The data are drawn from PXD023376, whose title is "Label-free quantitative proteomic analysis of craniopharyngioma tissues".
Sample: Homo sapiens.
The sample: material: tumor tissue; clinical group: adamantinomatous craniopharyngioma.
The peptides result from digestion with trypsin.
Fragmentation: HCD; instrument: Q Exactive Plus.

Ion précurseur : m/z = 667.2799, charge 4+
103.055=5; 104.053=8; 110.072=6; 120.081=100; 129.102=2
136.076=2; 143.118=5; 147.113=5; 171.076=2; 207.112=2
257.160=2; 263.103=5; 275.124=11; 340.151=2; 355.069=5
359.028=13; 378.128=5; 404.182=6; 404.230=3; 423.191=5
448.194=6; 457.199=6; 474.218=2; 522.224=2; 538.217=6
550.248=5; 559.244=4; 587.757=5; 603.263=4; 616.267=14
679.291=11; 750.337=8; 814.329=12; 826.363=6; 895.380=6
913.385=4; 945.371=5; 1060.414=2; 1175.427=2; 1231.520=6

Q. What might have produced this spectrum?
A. HHFQEFSFGGGLFDDMFEDM[+15.9949]EK
Reliability: 0.99

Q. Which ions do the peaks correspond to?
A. y1 (147.113), y3 (423.191), y4 (538.217), y6 (814.329), y7 (945.371), y8 (1060.414), y9 (1175.427), b2 (275.124), b4 (550.248), b5 (679.291), b5^2 (340.151), b6 (826.363), b7 (913.385), b7^2 (457.199), b9^2 (559.244), b10^2 (587.757), b11 (1231.520), b11^2 (616.267), y1-H2O (129.102), y4-CH4SO (474.218), y5-CH4SO (603.263), b3-H2O (404.182), b7-H2O (895.380), b7-H2O^2 (448.194), b8-NH3^2 (522.224), internal-FD (263.103), internal-FDD (378.128), M immonium (104.053), H immonium (110.072), F immonium (120.081)

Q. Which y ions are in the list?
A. y1, y3, y4, y6, y7, y8 and y9.

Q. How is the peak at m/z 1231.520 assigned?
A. Assignment for m/z 1231.520: b11, i.e. the first 11 residues (HHFQEFSFGGG), charge 1+.

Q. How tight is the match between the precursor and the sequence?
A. Since the calculated m/z is 667.2795, the error works out to +0.6 ppm.

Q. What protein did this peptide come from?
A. DnaJ homolog subfamily B member 9 (DNAJB9, Q9UBS3), residues 154 to 175.